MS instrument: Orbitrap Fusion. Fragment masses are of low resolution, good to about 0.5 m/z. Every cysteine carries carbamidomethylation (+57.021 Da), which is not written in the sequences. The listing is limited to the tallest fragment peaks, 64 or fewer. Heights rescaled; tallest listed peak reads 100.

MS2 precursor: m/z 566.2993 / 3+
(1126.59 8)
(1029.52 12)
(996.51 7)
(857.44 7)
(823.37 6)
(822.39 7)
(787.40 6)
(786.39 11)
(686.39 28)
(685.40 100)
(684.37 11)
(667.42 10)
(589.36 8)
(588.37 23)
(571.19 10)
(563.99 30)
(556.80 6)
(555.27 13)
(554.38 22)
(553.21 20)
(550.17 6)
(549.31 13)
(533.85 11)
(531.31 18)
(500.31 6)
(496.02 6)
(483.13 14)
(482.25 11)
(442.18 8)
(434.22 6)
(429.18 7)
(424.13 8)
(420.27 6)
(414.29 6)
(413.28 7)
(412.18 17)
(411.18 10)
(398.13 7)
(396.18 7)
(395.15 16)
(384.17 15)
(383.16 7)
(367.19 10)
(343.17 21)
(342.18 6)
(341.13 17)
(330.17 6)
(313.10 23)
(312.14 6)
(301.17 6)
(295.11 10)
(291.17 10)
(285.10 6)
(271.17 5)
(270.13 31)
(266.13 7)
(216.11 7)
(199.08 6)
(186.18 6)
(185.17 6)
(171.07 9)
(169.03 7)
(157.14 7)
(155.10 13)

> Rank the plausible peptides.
{"QSNVAAPGDATPPAEK[+8.0142]K[+8.0142]": 0.99}

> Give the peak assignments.
- y1, 155.10
- y2, 291.17
- y3, 420.27
- y5, 588.37
- y6, 685.40
- y6^2, 343.17
- y7, 786.39
- y8, 857.44
- y10, 1029.52
- y11, 1126.59
- y11^2, 563.99
- y14^2, 684.37
- b2, 216.11
- b3, 330.17
- b4, 429.18
- b5, 500.31
- b6, 571.19
- y6-H2O, 667.42
- b2-NH3, 199.08
- b3-H2O, 312.14
- b3-NH3, 313.10
- b4-H2O, 411.18
- b5-H2O, 482.25
- b5-NH3, 483.13
- b6-H2O, 553.21
- b9-H2O, 822.39
- y5+i, 589.36
- y6+i, 686.39
- y7+i, 787.40

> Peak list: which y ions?
y1, y2, y3, y5, y6, y7, y8, y10, y11 and y14.

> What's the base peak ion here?
m/z 685.40 represents y6, namely the last 6 residues (PPAEKK), charge 1+.

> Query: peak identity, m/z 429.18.
It is b4 at m/z 429.18: the first 4 residues (QSNV), charge 1+.

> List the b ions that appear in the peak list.
b2, b3, b4, b5 and b6.